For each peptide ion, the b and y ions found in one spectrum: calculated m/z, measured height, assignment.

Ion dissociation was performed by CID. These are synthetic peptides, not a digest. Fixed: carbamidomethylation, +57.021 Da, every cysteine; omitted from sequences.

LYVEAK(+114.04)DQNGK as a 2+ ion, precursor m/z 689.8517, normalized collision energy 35
	204.134; I=20 y2
	277.155; I=300 b2
	318.177; I=110 y3
	376.223; I=180 b3
	402.204; I=20 y6 2+
	437.723; I=50 y7 2+
	446.236; I=190 y4
	502.244; I=80 y8 2+
	505.266; I=120 b4
	531.267; I=30 b8 2+
	551.778; I=999 y9 2+
	561.263; I=529 y5
	576.303; I=190 b5
	588.288; I=70 b9 2+
	633.310; I=290 y10 2+
	803.401; I=420 y6
	818.441; I=260 b6
	874.438; I=490 y7
	933.468; I=170 b7
	1003.480; I=569 y8
	1061.526; I=100 b8
	1102.549; I=270 y9
	1175.569; I=80 b9
	1232.591; I=100 b10

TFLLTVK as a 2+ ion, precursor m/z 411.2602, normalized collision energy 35
	249.123; I=350 b2
	347.229; I=40 y3
	360.736; I=20 y6 2+
	362.207; I=60 b3
	460.313; I=110 y4
	475.292; I=10 b4
	573.397; I=999 y5
	720.465; I=30 y6

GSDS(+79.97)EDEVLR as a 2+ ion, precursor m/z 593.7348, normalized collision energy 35
	175.119; I=519 y1
	260.088; I=310 b3
	288.203; I=999 y2
	316.174; I=50 y5 2+
	380.695; I=110 y6 2+
	387.271; I=559 y3
	427.086; I=150 b4
	464.195; I=70 y7 2+
	516.314; I=839 y4
	521.708; I=230 y8 2+
	556.129; I=170 b5
	565.224; I=430 y9 2+
	631.341; I=779 y5
	671.156; I=699 b6
	760.384; I=500 y6
	800.198; I=190 b7
	899.267; I=140 b8
	927.382; I=70 y7
	1012.351; I=110 b9

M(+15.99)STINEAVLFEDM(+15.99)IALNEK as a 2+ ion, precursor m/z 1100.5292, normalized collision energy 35
	390.198; I=268 y3
	449.206; I=18 b4
	503.282; I=285 y4
	563.249; I=54 b5
	574.320; I=357 y5
	613.292; I=36 y10 2+
	669.834; I=36 y11 2+
	687.404; I=125 y6
	692.292; I=125 b6
	719.368; I=36 y12 2+
	763.329; I=143 b7
	819.408; I=71 y14 2+
	834.439; I=161 y7
	862.398; I=321 b8
	876.430; I=71 y15 2+
	932.972; I=89 y16 2+
	949.466; I=339 y8
	975.482; I=303 b9
	983.496; I=89 y17 2+
	1027.012; I=107 y18 2+
	1078.509; I=749 y9
	1122.550; I=71 b10
	1225.577; I=928 y10
	1251.593; I=107 b11
	1338.661; I=999 y11
	1366.620; I=54 b12
	1437.729; I=250 y12
	1508.766; I=178 y13
	1513.655; I=71 b13
	1626.739; I=71 b14
	1637.809; I=54 y14
	1697.776; I=54 b15
	1751.852; I=54 y15
	1810.860; I=36 b16

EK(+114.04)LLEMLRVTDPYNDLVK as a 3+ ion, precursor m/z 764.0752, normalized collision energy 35
	246.181; I=10 y2
	359.265; I=40 y3
	372.188; I=40 b2
	424.729; I=110 y7 2+
	474.292; I=20 y4
	482.243; I=30 y8 2+
	485.272; I=30 b3
	486.265; I=10 b7 2+
	564.316; I=20 b8 2+
	582.301; I=20 y10 2+
	588.335; I=20 y5
	598.356; I=40 b4
	613.850; I=20 b9 2+
	660.351; I=170 y11 2+
	664.374; I=60 b10 2+
	716.893; I=150 y12 2+
	721.887; I=140 b11 2+
	727.398; I=40 b5
	751.398; I=20 y6
	782.414; I=320 y13 2+
	846.935; I=739 y14 2+
	848.451; I=999 y7
	851.945; I=10 b13 2+
	903.477; I=230 y15 2+
	908.967; I=10 b14 2+
	960.019; I=380 y16 2+
	963.478; I=240 y8
	966.480; I=30 b15 2+
	971.523; I=10 b7
	1023.022; I=20 b16 2+
	1064.526; I=150 y9
	1072.556; I=70 b17 2+
	1081.088; I=40 y17 2+
	1163.594; I=50 y10

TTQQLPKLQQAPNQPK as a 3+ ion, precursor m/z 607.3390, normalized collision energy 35
	203.103; I=30 b2
	244.166; I=20 y2
	292.164; I=30 y5 2+
	327.682; I=20 y6 2+
	331.161; I=20 b3
	391.711; I=20 y7 2+
	455.771; I=20 b8 2+
	459.220; I=100 b4
	512.283; I=20 y9 2+
	519.801; I=60 b9 2+
	572.304; I=290 b5
	576.330; I=50 y10 2+
	583.320; I=420 y5
	619.349; I=60 b11 2+
	624.857; I=999 y11 2+
	654.357; I=140 y6
	667.875; I=20 b12 2+
	681.399; I=470 y12 2+
	745.428; I=659 y13 2+
	782.416; I=130 y7
	788.926; I=50 b14 2+
	809.457; I=500 y14 2+
	910.474; I=30 y8
	1038.594; I=20 b9
	1237.690; I=10 b11